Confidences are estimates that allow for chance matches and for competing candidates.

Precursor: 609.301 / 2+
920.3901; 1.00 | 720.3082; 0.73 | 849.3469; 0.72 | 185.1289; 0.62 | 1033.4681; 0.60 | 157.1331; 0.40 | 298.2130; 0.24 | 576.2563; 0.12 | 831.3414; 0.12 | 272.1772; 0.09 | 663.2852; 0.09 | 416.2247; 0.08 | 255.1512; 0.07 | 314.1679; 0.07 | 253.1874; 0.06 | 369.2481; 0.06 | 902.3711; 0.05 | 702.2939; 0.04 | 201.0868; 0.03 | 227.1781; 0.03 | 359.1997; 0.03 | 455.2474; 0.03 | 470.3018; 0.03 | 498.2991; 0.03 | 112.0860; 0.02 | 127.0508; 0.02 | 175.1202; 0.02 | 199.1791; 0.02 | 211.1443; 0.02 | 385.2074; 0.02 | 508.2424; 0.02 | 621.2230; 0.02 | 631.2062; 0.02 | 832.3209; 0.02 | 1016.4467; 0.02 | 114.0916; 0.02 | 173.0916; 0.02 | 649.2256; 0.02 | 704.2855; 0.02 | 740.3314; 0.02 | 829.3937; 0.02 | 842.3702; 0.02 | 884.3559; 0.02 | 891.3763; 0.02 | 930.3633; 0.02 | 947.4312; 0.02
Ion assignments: y1 = 175.1202; y3 = 359.1997; y4 = 416.2247; y5 = 576.2563; y6 = 663.2852; y7 = 720.3082; y8 = 849.3469; y9 = 920.3901; y10 = 1033.4681; b2 = 185.1289; b3 = 298.2130; b4 = 369.2481; b5 = 498.2991; y7-H2O = 702.2939; y8-H2O = 831.3414; y8-NH3 = 832.3209; y9-H2O = 902.3711; y10-NH3 = 1016.4467; y10-H2O^2 = 508.2424; a2 = 157.1331; internal AE-CO = 173.0916; internal AE = 201.0868; internal LAE = 314.1679; imm(R-NH3) = 112.0860
Candidate sequences:
* AILAEGSC[+57.0215]GSPR: 0.99
Modifications: carbamidomethylation on C8 | Elemental formula: C49H84N16O18S | Monoisotopic mass: 1216.5870 Da | Protein match: Glucose-6-phosphate isomerase (LOC101497574, A0A1S2XJU8) | Species: Cicer arietinum | Order taken from the database: A1-I2, S10-P11

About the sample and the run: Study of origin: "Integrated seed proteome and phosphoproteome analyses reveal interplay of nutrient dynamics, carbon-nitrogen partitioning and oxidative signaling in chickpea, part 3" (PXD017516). Species sampled: Cicer arietinum. Phenol extraction with methanolic ammonium acetate precipitation, TFE-based in-solution trypsin digestion, TiO2 phosphopeptide enrichment; LC-MS/MS on TripleTOF 6600. Digestion protease: trypsin. The mass spectrometer was TripleTOF 6600.